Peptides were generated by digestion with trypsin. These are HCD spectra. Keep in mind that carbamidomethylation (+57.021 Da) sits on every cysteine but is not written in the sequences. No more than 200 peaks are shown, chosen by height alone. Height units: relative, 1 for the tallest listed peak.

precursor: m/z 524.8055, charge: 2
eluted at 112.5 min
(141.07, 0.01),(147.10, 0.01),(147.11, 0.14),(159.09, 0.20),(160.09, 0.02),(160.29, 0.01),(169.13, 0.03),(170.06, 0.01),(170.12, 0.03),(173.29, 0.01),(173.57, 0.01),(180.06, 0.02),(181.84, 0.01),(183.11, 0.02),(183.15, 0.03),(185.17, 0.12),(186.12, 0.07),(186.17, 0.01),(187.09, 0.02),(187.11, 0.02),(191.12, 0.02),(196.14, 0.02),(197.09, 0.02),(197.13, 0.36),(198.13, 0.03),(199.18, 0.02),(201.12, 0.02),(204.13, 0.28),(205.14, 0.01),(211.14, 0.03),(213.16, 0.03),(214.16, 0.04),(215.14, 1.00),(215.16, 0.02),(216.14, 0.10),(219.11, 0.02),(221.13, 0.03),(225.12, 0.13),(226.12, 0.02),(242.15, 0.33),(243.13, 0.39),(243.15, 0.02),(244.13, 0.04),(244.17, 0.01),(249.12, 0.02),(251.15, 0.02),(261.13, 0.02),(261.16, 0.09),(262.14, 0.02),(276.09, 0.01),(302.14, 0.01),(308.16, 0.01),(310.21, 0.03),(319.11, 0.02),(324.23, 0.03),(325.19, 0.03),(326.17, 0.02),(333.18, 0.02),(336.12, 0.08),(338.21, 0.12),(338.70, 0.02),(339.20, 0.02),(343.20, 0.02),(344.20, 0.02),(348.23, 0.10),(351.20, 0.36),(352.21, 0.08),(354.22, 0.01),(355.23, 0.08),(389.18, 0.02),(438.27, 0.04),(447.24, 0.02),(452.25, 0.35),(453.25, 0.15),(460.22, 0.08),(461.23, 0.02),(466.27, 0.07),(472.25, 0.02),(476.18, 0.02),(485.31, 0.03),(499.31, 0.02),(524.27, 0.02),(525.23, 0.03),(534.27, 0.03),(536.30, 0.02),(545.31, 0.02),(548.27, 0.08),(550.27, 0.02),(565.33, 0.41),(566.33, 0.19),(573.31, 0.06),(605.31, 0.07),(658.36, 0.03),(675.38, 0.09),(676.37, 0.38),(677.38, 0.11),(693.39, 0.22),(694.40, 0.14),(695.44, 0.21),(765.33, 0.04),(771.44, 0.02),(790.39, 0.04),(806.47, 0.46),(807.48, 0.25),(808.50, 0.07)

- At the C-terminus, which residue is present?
  Lysine, symbol K.

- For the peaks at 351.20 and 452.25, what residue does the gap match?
  The difference is 101.05, which corresponds to threonine (T), residue mass 101.05.

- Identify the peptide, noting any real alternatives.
  EILQLTFGK (99%)

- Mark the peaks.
  147.11 -> y1+; 204.13 -> y2+; 351.20 -> y3+; 452.25 -> y4+; 565.33 -> y5+; 693.39 -> y6+; 806.47 -> y7+; 243.13 -> b2+; 186.12 -> y2-H2O+; 187.11 -> y2-NH3+; 675.38 -> y6-H2O+; 676.37 -> y6-NH3+; 225.12 -> b2-H2O+; 338.21 -> b3-H2O+; 466.27 -> b4-H2O+; 215.14 -> a2+; 214.16 -> int. LQ-CO; 221.13 -> int. TF-CO; 242.15 -> int. LQ; 249.12 -> int. TF; 325.19 -> int. QLT-H2O; 343.20 -> int. QLT; 355.23 -> int. ILQ; 205.14 -> y2+ isotope; 216.14 -> a2+ isotope; 243.15 -> int. LQ isotope; 352.21 -> y3+ isotope; 453.25 -> y4+ isotope; 566.33 -> y5+ isotope; 694.40 -> y6+ isotope; 807.48 -> y7+ isotope

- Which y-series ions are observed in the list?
  y1, y2, y3, y4, y5, y6 and y7.